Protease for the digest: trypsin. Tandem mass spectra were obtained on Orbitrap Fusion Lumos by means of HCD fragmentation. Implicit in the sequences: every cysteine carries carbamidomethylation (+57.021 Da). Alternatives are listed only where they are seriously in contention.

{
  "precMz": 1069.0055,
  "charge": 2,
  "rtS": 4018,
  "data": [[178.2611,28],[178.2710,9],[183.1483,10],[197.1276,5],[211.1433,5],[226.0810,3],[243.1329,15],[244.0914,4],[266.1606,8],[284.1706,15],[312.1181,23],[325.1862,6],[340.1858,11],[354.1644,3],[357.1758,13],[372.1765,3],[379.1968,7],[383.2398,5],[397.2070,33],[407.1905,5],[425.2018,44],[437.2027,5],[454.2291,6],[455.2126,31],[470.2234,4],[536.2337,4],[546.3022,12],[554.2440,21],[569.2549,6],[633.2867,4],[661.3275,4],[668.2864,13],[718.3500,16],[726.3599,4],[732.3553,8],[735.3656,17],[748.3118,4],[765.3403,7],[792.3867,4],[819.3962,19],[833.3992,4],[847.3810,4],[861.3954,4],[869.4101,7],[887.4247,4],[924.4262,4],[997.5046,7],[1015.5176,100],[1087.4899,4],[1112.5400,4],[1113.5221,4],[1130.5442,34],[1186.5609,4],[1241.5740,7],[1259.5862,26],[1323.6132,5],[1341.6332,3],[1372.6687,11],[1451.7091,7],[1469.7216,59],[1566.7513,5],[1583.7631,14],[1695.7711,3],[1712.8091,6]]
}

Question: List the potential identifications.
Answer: (-17.03)-QAEIENPLEDPVTGDYVHK
Probability correct: 0.99
Could also be: none close

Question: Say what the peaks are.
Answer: 284.1706 (y2), 383.2398 (y3), 546.3022 (y4), 661.3275 (y5), 718.3500 (y6), 819.3962 (y7), 1015.5176 (y9), 1130.5442 (y10), 1259.5862 (y11), 1372.6687 (y12), 1469.7216 (y13), 735.3656 (y13^2), 1583.7631 (y14), 792.3867 (y14^2), 1712.8091 (y15), 312.1181 (b3), 425.2018 (b4), 554.2440 (b5), 668.2864 (b6), 765.3403 (b7), 266.1606 (y2-H2O), 997.5046 (y9-H2O), 1112.5400 (y10-H2O), 1113.5221 (y10-NH3), 1241.5740 (y11-H2O), 1451.7091 (y13-H2O), 726.3599 (y13-H2O^2), 1566.7513 (y14-NH3), 1695.7711 (y15-NH3), 407.1905 (b4-H2O), 536.2337 (b5-H2O), 748.3118 (b7-NH3), 861.3954 (b8-NH3), 397.2070 (a4), 183.1483 (internal-PL-CO), 197.1276 (internal-PV), 211.1433 (internal-PL), 226.0810 (internal-EN-H2O), 243.1329 (internal-EI), 244.0914 (internal-EN), 325.1862 (internal-NPL), 340.1858 (internal-PLE), 354.1644 (internal-EIE-H2O), 357.1758 (internal-IEN), 372.1765 (internal-EIE), 454.2291 (internal-IENP), 455.2126 (internal-PLED), 470.2234 (internal-PVTGD), 633.2867 (internal-PVTGDY)

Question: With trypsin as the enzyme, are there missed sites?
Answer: None.

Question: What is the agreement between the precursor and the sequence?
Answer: theoretical_mz=1069.0078; error=-2.2 ppm.

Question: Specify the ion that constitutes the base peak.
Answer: m/z 1015.5176 represents y9, namely the last 9 residues (PVTGDYVHK), charge 1+.